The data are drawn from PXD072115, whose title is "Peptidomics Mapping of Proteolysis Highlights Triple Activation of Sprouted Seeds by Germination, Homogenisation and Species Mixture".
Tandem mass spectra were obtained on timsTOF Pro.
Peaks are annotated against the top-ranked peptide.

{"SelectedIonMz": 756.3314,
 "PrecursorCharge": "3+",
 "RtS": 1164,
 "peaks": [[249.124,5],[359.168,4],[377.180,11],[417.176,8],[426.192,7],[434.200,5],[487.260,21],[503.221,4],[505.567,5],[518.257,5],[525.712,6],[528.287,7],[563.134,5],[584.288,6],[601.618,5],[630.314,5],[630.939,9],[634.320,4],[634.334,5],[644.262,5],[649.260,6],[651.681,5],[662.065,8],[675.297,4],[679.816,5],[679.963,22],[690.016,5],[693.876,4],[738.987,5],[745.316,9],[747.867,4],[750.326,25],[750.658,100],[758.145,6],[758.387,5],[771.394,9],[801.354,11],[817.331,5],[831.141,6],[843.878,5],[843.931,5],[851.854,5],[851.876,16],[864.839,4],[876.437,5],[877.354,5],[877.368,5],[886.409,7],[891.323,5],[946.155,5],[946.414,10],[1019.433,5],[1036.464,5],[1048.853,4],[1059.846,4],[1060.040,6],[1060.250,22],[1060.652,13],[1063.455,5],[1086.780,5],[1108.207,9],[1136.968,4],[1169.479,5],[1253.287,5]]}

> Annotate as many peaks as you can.
y(4)+ = 487.260, y(5)+ = 634.334, y(6)+ = 771.394, y(7)+ = 886.409, y(13)++ = 801.354, y(14)++ = 851.876, y(16)+++ = 630.939, y(17)++ = 1019.433, y(17)+++ = 679.963, b(3)+ = 377.180, b(4)+ = 434.200, b(14)++ = 817.331, b(3)-H2O+ = 359.168, b(4)-NH3+ = 417.176, b(6)-NH3+ = 649.260, b(8)-H2O+ = 877.354, precursor-H2O+++ = 750.326, precursor-NH3+++ = 750.658, internal-TF = 249.124

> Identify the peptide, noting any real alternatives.
QTFGMTNDDQDKDHFPTNR
Conf.: firm
Also possible: none close